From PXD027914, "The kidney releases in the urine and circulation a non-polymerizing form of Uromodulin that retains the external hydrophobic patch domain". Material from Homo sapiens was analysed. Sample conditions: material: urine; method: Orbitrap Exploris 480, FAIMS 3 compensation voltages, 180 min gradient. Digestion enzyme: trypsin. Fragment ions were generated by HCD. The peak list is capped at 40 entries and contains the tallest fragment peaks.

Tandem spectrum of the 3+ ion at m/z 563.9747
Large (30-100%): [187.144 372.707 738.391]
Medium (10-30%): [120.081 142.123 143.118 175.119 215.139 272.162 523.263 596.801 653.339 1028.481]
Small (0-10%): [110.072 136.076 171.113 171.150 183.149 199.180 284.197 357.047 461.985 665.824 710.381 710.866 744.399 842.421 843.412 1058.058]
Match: TIGLLFWDGRGEGLR
Conf.: 99%
Could also be: none close
Precursor mass error: +1.4 ppm | Explained intensity: 76% | Bond coverage: 7 of 14 | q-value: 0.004 | From protein: Inter-alpha-trypsin inhibitor heavy chain H4 (ITIH4, Q14624) | Residues: 844-858 | Species: Homo sapiens | Observed mass: 1688.902 Da | Peptide ends: one end was not made by the enzyme
Labelled peaks: Imm-F (120.081), int. IG-CO (143.118), int. IG (171.113), y(1) (175.119), a(2) (187.144), b(2) (215.139), b(3) (272.162), int. IGL (284.197), y(7)++ (372.707), y(9)++ (523.263), y(10)++ (596.801), y(11)++ (653.339), y(13)++ (738.391), y(8)-NH3 (842.421)